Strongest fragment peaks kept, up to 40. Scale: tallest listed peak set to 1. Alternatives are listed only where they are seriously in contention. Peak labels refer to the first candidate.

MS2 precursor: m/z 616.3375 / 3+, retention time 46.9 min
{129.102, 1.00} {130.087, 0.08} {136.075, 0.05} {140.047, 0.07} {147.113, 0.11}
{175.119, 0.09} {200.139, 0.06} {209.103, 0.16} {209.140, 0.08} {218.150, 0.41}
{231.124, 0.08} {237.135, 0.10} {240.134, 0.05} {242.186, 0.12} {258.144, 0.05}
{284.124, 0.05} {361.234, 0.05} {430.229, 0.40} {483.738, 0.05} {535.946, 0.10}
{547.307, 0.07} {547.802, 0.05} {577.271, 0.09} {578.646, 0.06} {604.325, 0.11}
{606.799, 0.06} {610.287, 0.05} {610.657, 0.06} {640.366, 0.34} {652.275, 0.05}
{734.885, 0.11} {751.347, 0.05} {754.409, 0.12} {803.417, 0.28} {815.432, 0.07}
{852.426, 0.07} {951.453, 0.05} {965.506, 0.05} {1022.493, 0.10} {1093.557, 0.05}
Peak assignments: y1 = 147.113 | y2 = 218.150 | y4 = 430.229 | y6 = 640.366 | y7 = 754.409 | y13 2+ = 734.885 | y14 2+ = 803.417 | y14 3+ = 535.946 | y15 3+ = 578.646 | b2 = 242.186 | b8 = 965.506 | b9 2+ = 547.307 | b10 2+ = 604.325 | b14 2+ = 815.432 | y1-H2O = 129.102 | y1-NH3 = 130.087 | y2-H2O = 200.139 | b3-H2O = 361.234 | internal HV-CO = 209.140 | internal HV = 237.135 | internal EK-H2O = 240.134 | internal EK = 258.144 | internal PDA = 284.124
Match: LKHVQTEEKNPLPDAK
Posterior probability: 99%
Not ruled out: none
PTMs: none
Monoisotopic mass: 1845.9949 Da
Mass error: -2.3 ppm
Bonds covered: 9 of 15
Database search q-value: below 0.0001
Organism: Nematostella vectensis

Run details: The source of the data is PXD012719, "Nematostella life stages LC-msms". Sampled organism(s): Nematostella vectensis. For digestion, trypsin was used. The mass spectrometer used was Q Exactive, with HCD as the fragmentation method.